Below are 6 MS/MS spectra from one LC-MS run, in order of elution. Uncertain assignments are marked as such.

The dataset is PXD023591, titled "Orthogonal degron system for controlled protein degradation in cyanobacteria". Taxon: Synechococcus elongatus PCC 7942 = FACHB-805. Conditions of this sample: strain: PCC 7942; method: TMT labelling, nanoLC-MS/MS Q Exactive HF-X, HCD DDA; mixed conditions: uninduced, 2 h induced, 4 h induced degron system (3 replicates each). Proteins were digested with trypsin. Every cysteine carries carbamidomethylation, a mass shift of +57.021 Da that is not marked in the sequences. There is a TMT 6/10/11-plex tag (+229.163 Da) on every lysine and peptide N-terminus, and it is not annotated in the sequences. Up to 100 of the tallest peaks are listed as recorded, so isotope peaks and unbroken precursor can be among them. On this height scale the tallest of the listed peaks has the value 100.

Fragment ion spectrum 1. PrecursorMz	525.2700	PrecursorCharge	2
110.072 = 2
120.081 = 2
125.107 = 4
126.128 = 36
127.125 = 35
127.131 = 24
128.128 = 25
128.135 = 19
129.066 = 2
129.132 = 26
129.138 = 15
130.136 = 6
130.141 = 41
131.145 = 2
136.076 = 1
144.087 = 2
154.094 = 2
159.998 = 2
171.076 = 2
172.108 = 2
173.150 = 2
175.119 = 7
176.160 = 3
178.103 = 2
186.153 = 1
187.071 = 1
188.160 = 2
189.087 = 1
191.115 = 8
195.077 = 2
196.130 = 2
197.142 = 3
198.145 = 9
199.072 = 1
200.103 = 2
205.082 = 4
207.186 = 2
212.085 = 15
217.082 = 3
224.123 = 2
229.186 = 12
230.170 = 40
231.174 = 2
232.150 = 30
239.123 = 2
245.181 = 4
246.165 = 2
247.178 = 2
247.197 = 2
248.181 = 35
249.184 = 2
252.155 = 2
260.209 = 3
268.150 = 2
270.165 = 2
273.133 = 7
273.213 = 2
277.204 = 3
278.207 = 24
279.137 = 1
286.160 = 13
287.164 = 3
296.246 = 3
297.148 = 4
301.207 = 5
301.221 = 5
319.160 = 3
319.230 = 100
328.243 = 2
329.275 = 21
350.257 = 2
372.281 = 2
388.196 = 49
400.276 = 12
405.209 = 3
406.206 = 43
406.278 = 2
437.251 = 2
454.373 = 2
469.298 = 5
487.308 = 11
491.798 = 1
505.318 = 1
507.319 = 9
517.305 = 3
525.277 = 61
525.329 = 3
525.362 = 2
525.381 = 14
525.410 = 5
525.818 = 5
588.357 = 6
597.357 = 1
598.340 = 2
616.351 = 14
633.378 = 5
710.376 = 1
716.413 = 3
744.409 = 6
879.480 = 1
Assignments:
y2 205.08
b1 301.21
b2 400.28
b3 487.31
b4 616.35
b5 744.41
y2-H2O 187.07
b3-H2O 469.30
b4-H2O 598.34
a1 273.21
a2 372.28
a4 588.36
a5 716.41
tag ion 230.17
reporter ion 126.13
reporter ion 127.13
reporter ion 127.13
reporter ion 128.13
reporter ion 128.14
reporter ion 129.13
reporter ion 129.14
reporter ion 130.14
reporter ion 130.14
reporter ion 131.15
tag ion 13C 231.17
Proposed sequence: AVSEQTDA 0.90
Bond coverage: 6 of 7; Organism: Synechococcus elongatus

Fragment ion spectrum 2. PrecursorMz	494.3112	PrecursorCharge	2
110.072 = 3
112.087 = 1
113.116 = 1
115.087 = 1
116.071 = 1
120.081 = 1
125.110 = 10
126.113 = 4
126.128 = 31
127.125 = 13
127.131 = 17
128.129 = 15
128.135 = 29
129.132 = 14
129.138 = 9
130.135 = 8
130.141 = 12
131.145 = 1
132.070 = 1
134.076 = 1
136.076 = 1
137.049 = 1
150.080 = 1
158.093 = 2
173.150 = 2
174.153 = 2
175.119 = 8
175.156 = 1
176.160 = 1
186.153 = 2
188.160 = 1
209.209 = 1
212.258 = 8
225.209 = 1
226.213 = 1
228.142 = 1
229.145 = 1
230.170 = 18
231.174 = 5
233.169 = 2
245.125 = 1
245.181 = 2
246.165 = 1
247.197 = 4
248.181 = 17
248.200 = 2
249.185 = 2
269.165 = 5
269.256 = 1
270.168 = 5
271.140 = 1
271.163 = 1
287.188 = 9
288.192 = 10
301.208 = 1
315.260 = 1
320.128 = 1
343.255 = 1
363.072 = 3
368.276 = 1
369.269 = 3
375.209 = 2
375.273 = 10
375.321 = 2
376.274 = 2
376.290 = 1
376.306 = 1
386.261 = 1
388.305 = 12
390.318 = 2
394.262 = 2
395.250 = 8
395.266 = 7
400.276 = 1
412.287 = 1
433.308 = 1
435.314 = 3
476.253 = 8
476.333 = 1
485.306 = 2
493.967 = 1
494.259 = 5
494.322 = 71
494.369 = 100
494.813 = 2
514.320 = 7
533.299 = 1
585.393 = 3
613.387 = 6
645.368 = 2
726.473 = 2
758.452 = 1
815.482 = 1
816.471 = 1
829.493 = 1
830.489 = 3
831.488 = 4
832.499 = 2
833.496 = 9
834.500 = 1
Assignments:
y1 175.12
y6 645.37
b1 343.26
b2 400.28
b3 514.32
b4 613.39
b5 726.47
y1-NH3 158.09
y2-NH3 245.13
a1 315.26
a4 585.39
parent-H2O^2 485.31
imm. R-NH3 112.09
tag ion 230.17
reporter ion 126.13
reporter ion 127.13
reporter ion 127.13
reporter ion 128.13
reporter ion 128.14
reporter ion 129.13
reporter ion 129.14
reporter ion 130.14
reporter ion 130.14
reporter ion 131.15
tag ion 13C 231.17
Proposed sequence: LGNVLSR 0.75 / LGNVISR 0.15

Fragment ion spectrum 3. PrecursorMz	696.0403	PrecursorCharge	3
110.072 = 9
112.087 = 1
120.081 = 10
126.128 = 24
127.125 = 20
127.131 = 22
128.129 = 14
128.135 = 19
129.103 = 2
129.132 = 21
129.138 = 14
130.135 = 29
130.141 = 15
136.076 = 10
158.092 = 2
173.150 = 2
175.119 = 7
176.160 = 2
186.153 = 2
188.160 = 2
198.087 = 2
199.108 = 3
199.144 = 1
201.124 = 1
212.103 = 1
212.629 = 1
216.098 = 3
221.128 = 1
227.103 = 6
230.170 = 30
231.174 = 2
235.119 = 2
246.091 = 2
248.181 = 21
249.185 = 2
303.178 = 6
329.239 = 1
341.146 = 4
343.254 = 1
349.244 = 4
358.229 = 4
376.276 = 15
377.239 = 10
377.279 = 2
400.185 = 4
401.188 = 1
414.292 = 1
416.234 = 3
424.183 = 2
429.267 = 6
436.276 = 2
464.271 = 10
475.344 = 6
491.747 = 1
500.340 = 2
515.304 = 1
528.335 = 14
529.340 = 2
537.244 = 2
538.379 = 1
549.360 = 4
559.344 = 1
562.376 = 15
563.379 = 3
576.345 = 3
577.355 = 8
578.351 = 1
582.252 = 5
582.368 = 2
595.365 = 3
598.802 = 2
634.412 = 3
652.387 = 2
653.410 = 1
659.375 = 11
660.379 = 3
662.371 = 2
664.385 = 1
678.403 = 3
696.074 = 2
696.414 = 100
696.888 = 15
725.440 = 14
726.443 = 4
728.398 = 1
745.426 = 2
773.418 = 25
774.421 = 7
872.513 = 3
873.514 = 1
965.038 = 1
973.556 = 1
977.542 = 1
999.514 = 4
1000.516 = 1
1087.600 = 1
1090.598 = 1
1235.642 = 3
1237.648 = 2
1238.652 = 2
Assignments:
y1 376.28
y2 475.34
y3 562.38
y4 725.44
y5 872.51
y6 973.56
y7 1087.60
b1 358.23
b2 429.27
b3 528.34
b4 659.38
b5 773.42
b7 999.51
a3 500.34
a5 745.43
internal-NPE 341.15
imm. F 120.08
imm. Y 136.08
tag ion 230.17
reporter ion 126.13
reporter ion 127.13
reporter ion 127.13
reporter ion 128.13
reporter ion 128.14
reporter ion 129.13
reporter ion 129.14
reporter ion 130.14
reporter ion 130.14
tag ion 13C 231.17
y1 13C 377.28
b3 13C 529.34
y3 13C 563.38
b4 13C 660.38
y4 13C 726.44
b5 13C 774.42
y5 13C 873.51
b7 13C 1000.52
Proposed sequence: QAVMNPENTFYSVK 0.99
Bond coverage: 12 of 13

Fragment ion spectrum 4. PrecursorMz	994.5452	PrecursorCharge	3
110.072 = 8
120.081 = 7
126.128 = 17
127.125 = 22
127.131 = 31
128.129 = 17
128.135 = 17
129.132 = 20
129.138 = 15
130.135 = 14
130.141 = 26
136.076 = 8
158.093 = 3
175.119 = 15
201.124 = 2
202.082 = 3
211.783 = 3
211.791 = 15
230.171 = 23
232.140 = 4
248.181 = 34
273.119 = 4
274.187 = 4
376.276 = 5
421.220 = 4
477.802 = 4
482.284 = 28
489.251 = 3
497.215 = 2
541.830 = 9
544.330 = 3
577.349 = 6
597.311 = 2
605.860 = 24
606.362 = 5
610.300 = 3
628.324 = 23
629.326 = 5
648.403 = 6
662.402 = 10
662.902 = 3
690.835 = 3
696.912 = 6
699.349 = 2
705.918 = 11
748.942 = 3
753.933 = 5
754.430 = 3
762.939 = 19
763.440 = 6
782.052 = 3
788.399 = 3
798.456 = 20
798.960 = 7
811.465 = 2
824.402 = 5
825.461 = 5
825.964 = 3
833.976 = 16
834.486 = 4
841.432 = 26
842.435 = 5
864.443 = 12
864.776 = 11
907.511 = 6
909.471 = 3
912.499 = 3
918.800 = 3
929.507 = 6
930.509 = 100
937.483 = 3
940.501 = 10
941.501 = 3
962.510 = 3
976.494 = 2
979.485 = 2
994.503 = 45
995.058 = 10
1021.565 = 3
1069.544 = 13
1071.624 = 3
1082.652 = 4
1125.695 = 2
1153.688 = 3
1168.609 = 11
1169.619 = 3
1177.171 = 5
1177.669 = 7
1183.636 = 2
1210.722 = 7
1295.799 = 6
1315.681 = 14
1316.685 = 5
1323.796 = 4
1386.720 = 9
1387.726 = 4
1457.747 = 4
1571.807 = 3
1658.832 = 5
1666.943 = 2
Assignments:
y1 175.12
y2 232.14
y4 482.28
y5 597.31
y7 841.43
y7^2 421.22
y8 940.50
y9 1069.54
y10 1168.61
y11 1315.68
y12 1386.72
y13 1457.75
y14 1571.81
y15 1658.83
b6^2 477.80
b7 1082.65
b7^2 541.83
b8 1153.69
b8^2 577.35
b9 1210.72
b9^2 605.86
b10 1323.80
b10^2 662.40
b11^2 705.92
b12^2 762.94
b13^2 798.46
b14 1666.94
b14^2 833.98
b15^2 907.51
b17^2 1021.57
y1-NH3 158.09
y7-NH3 824.40
b11-H2O^2 696.91
b12-H2O^2 753.93
b14-NH3^2 825.46
a8 1125.70
a10 1295.80
internal-IS 201.12
internal-SN 202.08
internal-SNA 273.12
internal-PFDH 497.22
internal-PFDHL 610.30
imm. H 110.07
imm. F 120.08
tag ion 230.17
reporter ion 126.13
reporter ion 127.13
reporter ion 127.13
reporter ion 128.13
reporter ion 128.14
reporter ion 129.13
reporter ion 129.14
reporter ion 130.14
reporter ion 130.14
b9^2 13C 606.36
b10^2 13C 662.90
b12-H2O^2 13C 754.43
b12^2 13C 763.44
b13^2 13C 798.96
b14-NH3^2 13C 825.96
y7 13C 842.44
y8 13C 941.50
y10 13C 1169.62
y11 13C 1316.69
y12 13C 1387.73
Proposed sequence: VRQLVEQAGISNAAFVEVPFDHLGR 0.99
Bond coverage: 17 of 24; Organism: Synechococcus elongatus

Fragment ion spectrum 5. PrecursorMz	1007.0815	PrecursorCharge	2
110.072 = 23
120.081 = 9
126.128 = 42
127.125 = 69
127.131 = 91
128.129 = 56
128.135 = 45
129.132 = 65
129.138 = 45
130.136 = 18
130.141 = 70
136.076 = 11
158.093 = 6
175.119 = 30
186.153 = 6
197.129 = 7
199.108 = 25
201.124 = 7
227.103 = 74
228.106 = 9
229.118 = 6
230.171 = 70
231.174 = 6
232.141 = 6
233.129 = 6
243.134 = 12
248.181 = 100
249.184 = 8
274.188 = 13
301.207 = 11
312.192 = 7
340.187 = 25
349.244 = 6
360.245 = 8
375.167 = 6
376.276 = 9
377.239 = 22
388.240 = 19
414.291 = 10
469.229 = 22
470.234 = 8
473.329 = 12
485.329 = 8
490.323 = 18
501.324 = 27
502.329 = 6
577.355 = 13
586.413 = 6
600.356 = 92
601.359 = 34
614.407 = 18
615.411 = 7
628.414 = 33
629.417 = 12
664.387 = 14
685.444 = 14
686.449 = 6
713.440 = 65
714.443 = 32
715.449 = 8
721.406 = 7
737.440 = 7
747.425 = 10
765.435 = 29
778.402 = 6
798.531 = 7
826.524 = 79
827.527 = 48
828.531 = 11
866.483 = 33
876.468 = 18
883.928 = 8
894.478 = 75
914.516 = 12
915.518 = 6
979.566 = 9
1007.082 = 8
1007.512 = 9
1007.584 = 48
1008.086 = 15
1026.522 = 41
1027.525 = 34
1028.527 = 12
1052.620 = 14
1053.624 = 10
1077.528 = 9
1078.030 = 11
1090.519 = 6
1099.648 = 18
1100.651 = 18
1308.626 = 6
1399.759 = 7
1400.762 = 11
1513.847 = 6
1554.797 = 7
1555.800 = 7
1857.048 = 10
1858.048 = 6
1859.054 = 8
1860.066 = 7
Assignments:
y1 175.12
y2 232.14
y6 628.41
y11 1099.65
y14 1399.76
b2 388.24
b3 501.32
b4 614.41
b5 685.44
b7 914.52
y1-NH3 158.09
a2 360.25
a3 473.33
a4 586.41
parent^2 1007.08
tag ion 230.17
reporter ion 126.13
reporter ion 127.13
reporter ion 127.13
reporter ion 128.13
reporter ion 128.14
reporter ion 129.13
reporter ion 129.14
reporter ion 130.14
reporter ion 130.14
tag ion 13C 231.17
b3 13C 502.33
b4 13C 615.41
y6 13C 629.42
b5 13C 686.45
b7 13C 915.52
y11 13C 1100.65
y14 13C 1400.76
Proposed sequence: GTLIANDGVSLDAVLLGR 0.99
Bond coverage: 8 of 17; Organism: Synechococcus elongatus

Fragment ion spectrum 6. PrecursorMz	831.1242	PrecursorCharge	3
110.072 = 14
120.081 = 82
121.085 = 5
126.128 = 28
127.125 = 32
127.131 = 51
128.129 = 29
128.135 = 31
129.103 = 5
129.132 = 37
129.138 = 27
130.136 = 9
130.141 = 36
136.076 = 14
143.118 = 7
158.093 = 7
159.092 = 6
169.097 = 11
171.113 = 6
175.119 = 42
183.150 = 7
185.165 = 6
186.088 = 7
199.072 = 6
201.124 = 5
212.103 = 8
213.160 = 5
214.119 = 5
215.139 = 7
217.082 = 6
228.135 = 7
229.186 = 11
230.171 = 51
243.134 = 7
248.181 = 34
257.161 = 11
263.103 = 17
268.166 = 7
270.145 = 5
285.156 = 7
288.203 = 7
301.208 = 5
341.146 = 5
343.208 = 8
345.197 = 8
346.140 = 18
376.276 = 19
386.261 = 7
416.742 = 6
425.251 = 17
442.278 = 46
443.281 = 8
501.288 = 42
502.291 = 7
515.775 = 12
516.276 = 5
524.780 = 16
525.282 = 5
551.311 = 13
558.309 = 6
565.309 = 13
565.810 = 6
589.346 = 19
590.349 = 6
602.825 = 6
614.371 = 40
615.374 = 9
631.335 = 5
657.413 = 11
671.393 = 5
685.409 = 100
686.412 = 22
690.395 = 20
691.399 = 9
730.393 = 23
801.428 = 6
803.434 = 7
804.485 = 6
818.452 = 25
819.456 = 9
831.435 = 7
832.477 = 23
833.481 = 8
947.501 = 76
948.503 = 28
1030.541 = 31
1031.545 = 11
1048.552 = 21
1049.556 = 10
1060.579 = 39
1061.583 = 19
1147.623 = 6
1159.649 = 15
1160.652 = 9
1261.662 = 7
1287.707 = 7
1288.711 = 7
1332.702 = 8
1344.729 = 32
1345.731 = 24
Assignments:
y1 175.12
y4 442.28
y5 589.35
y6 690.40
y7 818.45
y9 1060.58
y10 1159.65
y12 1287.71
y13 1344.73
b2 386.26
b3 501.29
b4 614.37
b5 685.41
b7 947.50
b8 1048.55
b9 1147.62
b11 1261.66
b12 1332.70
y1-NH3 158.09
y2-NH3 257.16
y4-NH3 425.25
y7-NH3 801.43
b8-H2O 1030.54
a5 657.41
internal-AV-CO 143.12
internal-PA 169.10
internal-AV 171.11
internal-VL-CO 185.17
internal-GGA 186.09
internal-DT-H2O 199.07
internal-TV 201.12
internal-VL 213.16
internal-VGG 214.12
internal-LE-CO 215.14
internal-DT 217.08
internal-GAV 228.14
internal-LE 243.13
internal-FD 263.10
internal-PAV 268.17
internal-VGGA 285.16
imm. F 120.08
tag ion 230.17
reporter ion 126.13
reporter ion 127.13
reporter ion 127.13
reporter ion 128.13
reporter ion 128.14
reporter ion 129.13
reporter ion 129.14
reporter ion 130.14
reporter ion 130.14
imm. F 13C 121.09
y4 13C 443.28
b3 13C 502.29
y5 13C 590.35
b4 13C 615.37
b5 13C 686.41
y6 13C 691.40
y7 13C 819.46
b7 13C 948.50
b8-H2O 13C 1031.55
b8 13C 1049.56
y9 13C 1061.58
y10 13C 1160.65
y12 13C 1288.71
y13 13C 1345.73
Proposed sequence: GVDLAFDTVGGAVLEQTFPAVR 0.99
Bond coverage: 16 of 21